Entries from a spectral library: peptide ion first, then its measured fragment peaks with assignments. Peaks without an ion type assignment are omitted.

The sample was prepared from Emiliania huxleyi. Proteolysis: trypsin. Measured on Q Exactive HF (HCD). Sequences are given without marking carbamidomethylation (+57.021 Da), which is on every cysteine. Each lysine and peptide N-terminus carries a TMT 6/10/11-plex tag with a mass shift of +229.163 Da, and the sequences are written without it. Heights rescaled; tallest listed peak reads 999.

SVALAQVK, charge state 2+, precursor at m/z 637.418
230.170:999 cleaved tag
376.276:381 y1
487.308:359 b3
317.202:292 b1
416.271:246 b2
600.392:195 b4
475.344:153 y2
388.276:123 a2
674.440:117 y4
671.429:102 b5
289.207:97 a1
799.488:89 b6
603.403:79 y3
398.260:56 b2-18
459.313:49 a3
858.560:49 y6
787.523:45 y5
572.397:40 a4
586.377:35 y3-17
898.556:34 b7
ID confidence: secure

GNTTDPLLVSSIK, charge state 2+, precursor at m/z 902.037
230.171:999 cleaved tag
376.276:448 y1
718.357:399 b5
1085.714:130 y8
663.424:116 y4
401.235:111 b2
287.192:106 b1
489.360:106 y2
576.393:81 y3
502.283:71 b3
603.330:59 b4
211.144:57 int(PL)
373.240:52 a2
474.288:51 a3
928.495:49 b7
183.149:48 int(PL-28)
762.493:42 y5
324.229:41 int(PLL)
1041.578:39 b8
575.336:35 a4
259.197:33 a1
ID confidence: secure